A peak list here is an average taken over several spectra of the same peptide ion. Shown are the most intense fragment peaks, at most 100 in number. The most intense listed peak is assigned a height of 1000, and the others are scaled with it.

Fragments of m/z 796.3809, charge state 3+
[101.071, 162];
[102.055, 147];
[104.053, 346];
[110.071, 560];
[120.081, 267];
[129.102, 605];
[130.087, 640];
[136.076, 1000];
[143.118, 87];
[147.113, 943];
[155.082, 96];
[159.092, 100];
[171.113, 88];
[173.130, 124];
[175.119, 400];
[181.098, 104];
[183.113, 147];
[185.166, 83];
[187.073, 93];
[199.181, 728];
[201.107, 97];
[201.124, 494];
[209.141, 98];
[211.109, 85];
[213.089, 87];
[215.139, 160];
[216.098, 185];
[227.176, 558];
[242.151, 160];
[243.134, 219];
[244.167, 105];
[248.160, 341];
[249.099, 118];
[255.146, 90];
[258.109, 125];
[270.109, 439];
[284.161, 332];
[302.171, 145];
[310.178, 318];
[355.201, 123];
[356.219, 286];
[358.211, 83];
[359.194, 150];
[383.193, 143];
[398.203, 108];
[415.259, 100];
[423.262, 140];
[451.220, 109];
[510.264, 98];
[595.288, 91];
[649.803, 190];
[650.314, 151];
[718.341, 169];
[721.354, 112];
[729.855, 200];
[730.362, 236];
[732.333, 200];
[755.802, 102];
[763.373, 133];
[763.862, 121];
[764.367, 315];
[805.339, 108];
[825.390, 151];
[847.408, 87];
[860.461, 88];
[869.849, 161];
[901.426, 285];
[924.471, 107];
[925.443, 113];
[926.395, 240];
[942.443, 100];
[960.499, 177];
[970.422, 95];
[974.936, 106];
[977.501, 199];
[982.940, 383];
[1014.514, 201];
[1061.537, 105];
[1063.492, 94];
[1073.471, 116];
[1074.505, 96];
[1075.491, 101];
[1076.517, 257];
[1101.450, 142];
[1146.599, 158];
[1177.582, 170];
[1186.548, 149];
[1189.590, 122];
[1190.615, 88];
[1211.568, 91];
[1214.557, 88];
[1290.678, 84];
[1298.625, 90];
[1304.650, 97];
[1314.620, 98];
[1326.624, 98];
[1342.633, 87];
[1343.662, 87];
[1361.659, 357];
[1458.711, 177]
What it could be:
#1 ILEVLQEPDNHHVSAEDLYK plus a potassium ion in place of a proton (+37.956 Da), site not determined (confidence 0.99)
Protein: Ferric uptake regulation protein (fur, P0A9A9)
Taxon: Escherichia coli
What each peak is: 101.071 = imm(Q) | 102.055 = imm(E) | 110.071 = imm(H) | 129.102 = y(1)-H2O | 130.087 = y(1)-NH3 | 136.076 = imm(Y) | 147.113 = y(1) | 199.181 = a(2) | 227.176 = b(2) | 310.178 = y(2) | 356.219 = b(3) | 423.262 = y(3) | 650.314 = y(5)-NH3 | 721.354 = y(6)-NH3 | 732.333 = b(12)++ | 825.390 = y(7) | 924.471 = y(8) | 925.443 = b(16)++ | 942.443 = b(8)-H2O | 960.499 = b(8) | 982.940 = b(17)++ | 1061.537 = y(9) | 1075.491 = b(9) | 1189.590 = b(10) | 1298.625 = a(11) | 1326.624 = b(11)

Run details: organism=Escherichia coli. Fragmentation type: HCD.